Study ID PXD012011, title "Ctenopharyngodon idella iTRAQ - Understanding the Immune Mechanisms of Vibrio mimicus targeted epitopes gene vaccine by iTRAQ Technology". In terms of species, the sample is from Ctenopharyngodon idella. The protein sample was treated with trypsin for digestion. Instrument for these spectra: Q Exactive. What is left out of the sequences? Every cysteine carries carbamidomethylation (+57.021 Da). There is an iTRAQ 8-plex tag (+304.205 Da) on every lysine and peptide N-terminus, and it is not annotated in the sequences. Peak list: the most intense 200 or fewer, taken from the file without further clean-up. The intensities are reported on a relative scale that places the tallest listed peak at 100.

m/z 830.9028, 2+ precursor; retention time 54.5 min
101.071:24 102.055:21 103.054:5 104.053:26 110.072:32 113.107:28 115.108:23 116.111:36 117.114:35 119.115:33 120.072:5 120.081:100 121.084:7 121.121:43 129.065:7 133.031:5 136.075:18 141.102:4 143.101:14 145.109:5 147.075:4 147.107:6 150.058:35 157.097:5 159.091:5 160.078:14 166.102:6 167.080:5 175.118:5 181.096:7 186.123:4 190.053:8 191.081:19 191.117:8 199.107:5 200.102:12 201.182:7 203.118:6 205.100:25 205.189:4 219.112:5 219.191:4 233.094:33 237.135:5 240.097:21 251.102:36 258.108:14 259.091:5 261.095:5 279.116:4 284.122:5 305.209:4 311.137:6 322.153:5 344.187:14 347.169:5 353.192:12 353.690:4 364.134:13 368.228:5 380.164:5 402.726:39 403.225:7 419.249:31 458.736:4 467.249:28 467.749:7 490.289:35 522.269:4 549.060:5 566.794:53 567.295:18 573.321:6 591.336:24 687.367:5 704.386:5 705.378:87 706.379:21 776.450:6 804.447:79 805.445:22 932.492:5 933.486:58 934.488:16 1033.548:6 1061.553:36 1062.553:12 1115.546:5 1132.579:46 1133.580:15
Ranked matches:
1. NATNVEQAFMTM (confidence 0.99)
Modified residues: only the fixed ones
Elemental formula: C63[13C]7H113N18[15N]O23S2
Monoisotopic mass: 1659.7903 Da
Precursor error: +0.4 ppm
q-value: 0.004
Source protein: Ras-related protein Rab-1A (A0A411F0Q3)
Position in protein: 154-165
Precursor neutral mass: 1659.791 Da
Specificity: one end was not made by the enzyme
Order taken from the database: F9-M10
Annotated peaks:
mz,ion
150.06,y1
251.10,y2
419.25,b1
490.29,b2
591.34,b3
705.38,b4
804.45,b5
933.49,b6
1061.55,b7
1132.58,b8
233.09,y2-H2O
364.13,y3-H2O
573.32,b3-H2O
687.37,b4-H2O
1115.55,b8-NH3
776.45,a5
1033.55,a7
191.12,int AF-CO
200.10,int QA
219.11,int AF
240.10,int EQ-H2O
258.11,int EQ
279.12,int FM
347.17,int QAF
101.07,imm Q
102.06,imm E
104.05,imm M
305.21,cleaved tag
113.11,reporter
115.11,reporter
116.11,reporter
117.11,reporter
119.12,reporter
121.12,reporter
706.38,b4 M+1
805.45,b5 M+1
934.49,b6 M+1
1062.55,b7 M+1
1133.58,b8 M+1